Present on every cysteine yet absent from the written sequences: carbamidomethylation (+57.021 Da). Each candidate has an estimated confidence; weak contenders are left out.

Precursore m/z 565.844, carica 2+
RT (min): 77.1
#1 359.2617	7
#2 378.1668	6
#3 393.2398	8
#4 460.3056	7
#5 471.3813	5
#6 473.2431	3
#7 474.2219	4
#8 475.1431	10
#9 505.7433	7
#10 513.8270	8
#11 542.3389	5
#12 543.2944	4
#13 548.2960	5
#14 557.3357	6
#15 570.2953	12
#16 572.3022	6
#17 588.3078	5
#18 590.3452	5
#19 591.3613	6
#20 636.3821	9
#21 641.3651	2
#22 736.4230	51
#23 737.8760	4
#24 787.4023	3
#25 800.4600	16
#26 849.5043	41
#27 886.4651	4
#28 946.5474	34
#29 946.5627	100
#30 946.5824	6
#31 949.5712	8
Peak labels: 946.5627 -> y8, 736.4230 -> y6, 849.5043 -> y7, 460.3056 -> y4, 359.2617 -> y3, 557.3357 -> precursor-NH3++, 378.1668 -> internal-FET, 542.3389 -> b5
Candidate sequences:
1. AIPLFETVLK (99%)
Theoretical neutral mass: 1129.6747 Da; Explained intensity: 56%; Cleavages seen: 6 of 9; Organism: Flavobacterium johnsoniae; Measured neutral mass: 1129.673 Da

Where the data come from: The sample was sourced from Flavobacterium johnsoniae. Cleaved with trypsin. The mass spectrometer used for acquisition was timsTOF Pro.